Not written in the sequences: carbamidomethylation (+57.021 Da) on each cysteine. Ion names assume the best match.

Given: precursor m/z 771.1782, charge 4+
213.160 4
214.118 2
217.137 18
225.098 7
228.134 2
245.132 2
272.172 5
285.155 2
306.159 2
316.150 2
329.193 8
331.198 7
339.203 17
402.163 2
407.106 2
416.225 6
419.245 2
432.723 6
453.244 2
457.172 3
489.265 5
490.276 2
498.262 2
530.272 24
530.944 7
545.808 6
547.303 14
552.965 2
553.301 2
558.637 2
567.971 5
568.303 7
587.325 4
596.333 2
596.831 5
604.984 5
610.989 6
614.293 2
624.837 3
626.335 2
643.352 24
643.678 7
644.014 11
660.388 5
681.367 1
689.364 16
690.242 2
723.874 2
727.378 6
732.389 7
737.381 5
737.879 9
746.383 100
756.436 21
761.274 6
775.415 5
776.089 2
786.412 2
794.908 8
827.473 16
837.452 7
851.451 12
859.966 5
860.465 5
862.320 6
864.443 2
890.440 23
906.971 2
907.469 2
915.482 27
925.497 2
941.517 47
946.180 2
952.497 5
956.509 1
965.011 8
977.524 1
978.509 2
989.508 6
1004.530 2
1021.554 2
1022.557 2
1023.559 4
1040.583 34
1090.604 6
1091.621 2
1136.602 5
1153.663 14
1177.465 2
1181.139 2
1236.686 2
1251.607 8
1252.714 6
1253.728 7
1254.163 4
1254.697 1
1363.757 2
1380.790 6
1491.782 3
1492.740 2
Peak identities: y2 = 272.172, y3 = 329.193, y4 = 416.225, y5 = 530.272, y6 = 643.352, y7 = 756.436, y8 = 827.473, y9 = 941.517, y10 = 1040.583, y11 = 1153.663, y13 = 1380.790, b2 = 225.098, b5 = 614.293, b6 = 727.378, b7 = 864.443, b7²⁺ = 432.723, b8 = 977.524, b8²⁺ = 489.265, b9 = 1090.604, b9²⁺ = 545.808, b10²⁺ = 596.333, b11²⁺ = 624.837, b12²⁺ = 689.364, b13²⁺ = 746.383, b14²⁺ = 794.908, b15²⁺ = 851.451, b15³⁺ = 567.971, b16²⁺ = 915.482, b17²⁺ = 965.011, b17³⁺ = 643.678, b18²⁺ = 1021.554, b18³⁺ = 681.367, b21³⁺ = 776.089, y10-NH3 = 1023.559, y13-NH3 = 1363.757, b10-H2O²⁺ = 587.325, b13-H2O²⁺ = 737.381, b16-NH3²⁺ = 906.971, b17-NH3²⁺ = 956.509, internal VL = 213.160, internal VN = 214.118, internal QV = 228.134, internal VNA = 285.155, internal PLQ = 339.203, internal TGEN = 402.163, internal NPLQ = 453.244, b15³⁺ 13C = 568.303, b17³⁺ 13C = 644.014, b16-NH3²⁺ 13C = 907.469
Best match: HSFEIIHLLTGENPLQVLVNAIINSGPR 0.99
Calculated monoisotopic mass: 3080.6771 Da; Mass error: +2.1 ppm; Matched intensity: 69%; Backbone bonds with an ion: 23 of 27; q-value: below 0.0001; From protein: Small ribosomal subunit protein uS7 domain-containing protein (NEMVEDRAFT_v1g160743, A7RMZ3); Precursor neutral mass: 3080.684 Da

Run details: Sample: Nematostella vectensis. Peptides were produced with trypsin as the protease. Precursors were fragmented using HCD; instrument: Q Exactive.